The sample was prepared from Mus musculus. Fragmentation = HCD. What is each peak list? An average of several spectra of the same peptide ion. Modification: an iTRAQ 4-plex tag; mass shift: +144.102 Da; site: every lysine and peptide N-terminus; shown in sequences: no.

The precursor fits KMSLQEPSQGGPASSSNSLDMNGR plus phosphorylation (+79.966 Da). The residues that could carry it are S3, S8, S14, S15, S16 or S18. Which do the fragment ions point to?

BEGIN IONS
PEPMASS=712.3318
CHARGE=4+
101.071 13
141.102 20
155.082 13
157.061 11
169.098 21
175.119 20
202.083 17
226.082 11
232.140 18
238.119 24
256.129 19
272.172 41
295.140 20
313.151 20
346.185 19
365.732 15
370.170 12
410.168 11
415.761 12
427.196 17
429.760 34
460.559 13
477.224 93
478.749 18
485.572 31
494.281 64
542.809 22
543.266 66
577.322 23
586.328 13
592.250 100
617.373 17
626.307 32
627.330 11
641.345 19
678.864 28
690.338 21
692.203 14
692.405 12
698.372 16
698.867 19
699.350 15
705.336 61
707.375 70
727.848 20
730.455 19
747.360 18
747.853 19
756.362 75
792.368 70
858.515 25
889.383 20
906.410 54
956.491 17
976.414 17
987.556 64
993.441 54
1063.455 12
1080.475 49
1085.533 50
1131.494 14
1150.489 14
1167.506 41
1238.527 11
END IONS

site: S3 | peptide: KMS[Phospho]LQEPSQGGPASSSNSLDMNGR. When tested against b5²⁺ at 478.749, b6²⁺ at 543.266 and b6 at 1085.533, the placement at S3 holds and the placement at S8 does not. Placement on S3 fits b6²⁺ at 543.266, b6 at 1085.533 and y11 at 1167.506; placement on S14 does not. Ion evidence (b6²⁺ at 543.266, y10 at 1080.475 and b6 at 1085.533) fits S3, not S15.

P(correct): 99%
Explained peaks: 175.119: y1 | 232.140: y2 | 346.185: y3 | 477.224: y4 | 592.250: y5 | 705.336: y6 | 792.368: y7 | 906.410: y8 | 993.441: y9 | 1080.475: y10 | 1167.506: y11 | 956.491: b5 | 478.749: b5²⁺ | 1085.533: b6 | 543.266: b6²⁺ | 727.848: b10²⁺ | 756.362: b11²⁺ | 889.383: y8-NH3 | 976.414: y9-NH3 | 1063.455: y10-NH3 | 1150.489: y11-NH3 | 617.373: b3-H3PO4 | 730.455: b4-H3PO4 | 365.732: b4-H3PO4²⁺ | 858.515: b5-H3PO4 | 429.760: b5-H3PO4²⁺ | 987.556: b6-H3PO4 | 494.281: b6-H3PO4²⁺ | 542.809: b7-H3PO4²⁺ | 586.328: b8-H3PO4²⁺ | 626.307: b8-H2O²⁺ | 690.338: b9-H2O²⁺ | 678.864: b10-H3PO4²⁺ | 707.375: b11-H3PO4²⁺ | 747.360: b11-H2O²⁺ | 747.853: b11-NH3²⁺ | 141.102: int. PA-CO | 155.082: int. GP | 169.098: int. PA | 202.083: int. SN | 238.119: int. PAS-H2O | 256.129: int. PAS | 295.140: int. PSQ-H2O | 313.151: int. PSQ | 370.170: int. PSQG | 427.196: int. PSQGG | 101.071: Imm-Q